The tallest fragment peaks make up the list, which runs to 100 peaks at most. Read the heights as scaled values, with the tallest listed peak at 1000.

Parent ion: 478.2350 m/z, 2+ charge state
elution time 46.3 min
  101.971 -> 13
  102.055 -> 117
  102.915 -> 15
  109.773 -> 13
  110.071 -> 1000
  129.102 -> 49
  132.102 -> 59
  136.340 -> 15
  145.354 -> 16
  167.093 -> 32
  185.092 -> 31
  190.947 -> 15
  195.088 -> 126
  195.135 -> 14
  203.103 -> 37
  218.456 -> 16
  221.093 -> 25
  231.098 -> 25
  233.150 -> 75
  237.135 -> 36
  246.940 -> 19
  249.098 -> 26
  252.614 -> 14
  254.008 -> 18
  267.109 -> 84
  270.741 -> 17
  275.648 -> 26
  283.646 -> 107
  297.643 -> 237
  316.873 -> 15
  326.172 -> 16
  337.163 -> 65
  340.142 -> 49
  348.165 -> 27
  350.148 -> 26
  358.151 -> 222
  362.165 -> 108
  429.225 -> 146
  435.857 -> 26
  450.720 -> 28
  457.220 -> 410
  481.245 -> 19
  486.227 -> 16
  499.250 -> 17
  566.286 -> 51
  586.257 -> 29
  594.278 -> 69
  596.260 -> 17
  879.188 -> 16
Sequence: HGYVHETL [99%]
Precursor error: -0.5 ppm
Backbone bonds with an ion: 6 of 7
Measured neutral mass: 954.455 Da
Order not fixed by the main ion series: H1-G2
Fragment annotation:
- Imm-H, 110.07
- b(4), 457.22
- b(5)++, 297.64
- b(3), 358.15
- a(4), 429.23
- b(2), 195.09
- Imm-E, 102.06
- b(6)++, 362.17
- internal-HE, 267.11
- y(2), 233.15
- b(5), 594.28
- y(1), 132.10
- a(5), 566.29
- b(3)-H2O, 340.14
- internal-ET-CO, 203.10
- internal-VH, 237.14
- a(2), 167.09
- internal-HE-H2O, 249.10
- internal-GY, 221.09
- internal-ET, 231.10
- y(4)-H2O, 481.25
- y(4), 499.25

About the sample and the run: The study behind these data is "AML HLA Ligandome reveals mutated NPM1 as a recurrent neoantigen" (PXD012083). Material from Homo sapiens was analysed. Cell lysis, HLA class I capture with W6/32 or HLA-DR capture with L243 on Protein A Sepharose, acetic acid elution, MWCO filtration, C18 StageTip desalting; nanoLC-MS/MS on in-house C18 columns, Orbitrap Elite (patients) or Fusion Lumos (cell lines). Prep note: protease digestion skipped. Fragment ions were generated by HCD.